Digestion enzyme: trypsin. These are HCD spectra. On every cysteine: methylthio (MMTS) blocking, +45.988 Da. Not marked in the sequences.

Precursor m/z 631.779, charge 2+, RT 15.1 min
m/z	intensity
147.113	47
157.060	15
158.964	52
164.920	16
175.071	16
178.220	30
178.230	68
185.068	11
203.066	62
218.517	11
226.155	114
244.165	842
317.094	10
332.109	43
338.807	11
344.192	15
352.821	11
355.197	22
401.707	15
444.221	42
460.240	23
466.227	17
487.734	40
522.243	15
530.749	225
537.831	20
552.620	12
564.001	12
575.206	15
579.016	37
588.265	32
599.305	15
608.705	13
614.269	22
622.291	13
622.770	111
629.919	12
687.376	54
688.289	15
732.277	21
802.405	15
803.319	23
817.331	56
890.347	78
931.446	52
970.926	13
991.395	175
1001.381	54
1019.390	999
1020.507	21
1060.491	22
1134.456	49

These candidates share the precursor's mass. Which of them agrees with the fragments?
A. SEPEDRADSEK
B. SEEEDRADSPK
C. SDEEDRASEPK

Answer: C
Matches among the b and y ions: 2 for A, 5 for B and 18 for C.

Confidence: 99%
Peak identities: 147.113: y1; 244.165: y2; 460.240: y4; 687.376: y6; 344.192: y6(2+); 802.405: y7; 401.707: y7(2+); 931.446: y8; 466.227: y8(2+); 1060.491: y9; 530.749: y9(2+); 588.265: y10(2+); 203.066: b2; 332.109: b3; 732.277: b6; 803.319: b7; 890.347: b8; 1019.390: b9; 226.155: y2-H2O; 355.197: y3-H2O; 1001.381: b9-H2O; 175.071: a2; 991.395: a9; 622.770: precursor-H2O(2+); 444.221: internal-RASE